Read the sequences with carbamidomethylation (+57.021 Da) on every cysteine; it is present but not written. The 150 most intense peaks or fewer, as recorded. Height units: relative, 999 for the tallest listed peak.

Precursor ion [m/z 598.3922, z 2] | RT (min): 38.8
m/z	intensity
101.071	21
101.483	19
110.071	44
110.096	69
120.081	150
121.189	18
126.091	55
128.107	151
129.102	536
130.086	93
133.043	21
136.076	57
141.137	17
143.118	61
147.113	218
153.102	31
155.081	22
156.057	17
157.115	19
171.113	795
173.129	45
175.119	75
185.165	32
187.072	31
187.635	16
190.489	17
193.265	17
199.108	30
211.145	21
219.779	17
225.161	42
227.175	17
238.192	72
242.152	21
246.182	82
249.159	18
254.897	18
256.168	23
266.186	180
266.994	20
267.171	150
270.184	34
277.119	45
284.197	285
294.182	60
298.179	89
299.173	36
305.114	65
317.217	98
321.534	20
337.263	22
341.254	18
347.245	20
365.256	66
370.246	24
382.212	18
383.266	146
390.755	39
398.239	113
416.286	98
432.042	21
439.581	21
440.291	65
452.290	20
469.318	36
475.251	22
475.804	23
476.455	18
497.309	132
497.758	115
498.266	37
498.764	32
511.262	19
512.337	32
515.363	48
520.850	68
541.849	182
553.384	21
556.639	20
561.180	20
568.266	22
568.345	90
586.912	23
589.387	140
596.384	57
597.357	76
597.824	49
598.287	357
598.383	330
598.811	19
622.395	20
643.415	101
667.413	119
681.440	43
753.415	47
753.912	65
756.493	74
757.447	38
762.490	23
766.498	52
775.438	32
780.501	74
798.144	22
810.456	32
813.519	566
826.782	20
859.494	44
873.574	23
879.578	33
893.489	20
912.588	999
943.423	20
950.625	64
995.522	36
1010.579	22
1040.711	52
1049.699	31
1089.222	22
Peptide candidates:
1) [Acetyl]-LKVGLQVVAVK (confidence 99%)
PTMs: acetylation on the N-terminus | Calculated monoisotopic mass: 1194.7700 Da | Mass error: -0.1 ppm | Bonds covered: 10 of 10 | Protein match: 60 kDa heat shock protein, mitochondrial (HSPD1, P10809) | Precursor neutral mass: 1194.770 Da | Residues whose order the peaks leave open: none
Assignments:
m/z 101.071: imm. Q
m/z 128.107: a1
m/z 129.102: y1-H2O
m/z 130.086: y1-NH3
m/z 143.118: int GL-CO
m/z 147.113: y1
m/z 171.113: int GL
m/z 242.152: int LQ
m/z 246.182: y2
m/z 266.186: b2-H2O
m/z 267.171: b2-NH3
m/z 270.184: int VGL
m/z 284.197: b2
m/z 299.173: int GLQ
m/z 317.217: y3
m/z 365.256: b3-H2O
m/z 370.246: y7-NH3++
m/z 383.266: b3
m/z 390.755: b7++
m/z 398.239: int VGLQ
m/z 416.286: y4
m/z 440.291: b4
m/z 475.804: b9++
m/z 512.337: y10-NH3++
m/z 515.363: y5
m/z 520.850: y10++
m/z 589.387: precursor-H2O++
m/z 643.415: y6
m/z 681.440: b6
m/z 756.493: y7
m/z 762.490: b7-H2O
m/z 780.501: b7
m/z 813.519: y8
m/z 879.578: b8
m/z 912.588: y9

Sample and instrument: Taxonomy: Homo sapiens. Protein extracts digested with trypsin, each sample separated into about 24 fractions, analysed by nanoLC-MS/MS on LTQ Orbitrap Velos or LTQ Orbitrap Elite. For digestion, trypsin was used. Method used for fragmentation: HCD.